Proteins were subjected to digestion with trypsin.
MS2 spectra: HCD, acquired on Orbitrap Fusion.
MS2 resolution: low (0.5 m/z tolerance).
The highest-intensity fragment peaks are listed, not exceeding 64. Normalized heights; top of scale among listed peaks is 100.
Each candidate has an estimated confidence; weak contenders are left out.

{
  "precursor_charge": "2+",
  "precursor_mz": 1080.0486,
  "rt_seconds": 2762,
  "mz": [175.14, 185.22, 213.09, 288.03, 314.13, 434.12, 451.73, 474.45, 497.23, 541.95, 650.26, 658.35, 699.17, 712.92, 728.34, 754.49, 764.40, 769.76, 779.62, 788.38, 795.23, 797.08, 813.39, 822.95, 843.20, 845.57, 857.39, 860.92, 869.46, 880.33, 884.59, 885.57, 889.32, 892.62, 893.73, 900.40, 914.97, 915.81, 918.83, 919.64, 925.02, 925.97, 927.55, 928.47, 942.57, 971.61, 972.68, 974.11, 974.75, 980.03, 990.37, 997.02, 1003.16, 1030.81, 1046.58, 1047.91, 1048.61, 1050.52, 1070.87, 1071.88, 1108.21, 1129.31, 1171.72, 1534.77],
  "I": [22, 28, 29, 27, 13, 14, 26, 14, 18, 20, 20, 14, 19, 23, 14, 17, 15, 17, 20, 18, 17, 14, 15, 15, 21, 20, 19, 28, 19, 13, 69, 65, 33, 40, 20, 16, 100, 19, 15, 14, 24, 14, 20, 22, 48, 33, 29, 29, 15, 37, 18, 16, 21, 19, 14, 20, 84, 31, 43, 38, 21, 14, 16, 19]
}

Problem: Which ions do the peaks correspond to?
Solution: 175.14 y1 +R, 288.03 y2 +L, 650.26 y5 +AQY, 884.59 y7 +PH, 971.61 y8 +S, 1171.72 y10 +SL, 1534.77 y13 +ESM[Oxidation], 889.32 y16++ +GGQ, 974.11 y18++ +VA, 1030.81 y19++ +I, 213.09 b2 +VI, 497.23 b6, 754.49 b8 +QE, 185.22 a2, 813.39 a9, 1070.87 prec-H2O++

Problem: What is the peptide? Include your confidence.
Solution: VIVAGGQESM[Oxidation]SLSPHAQYLR 99%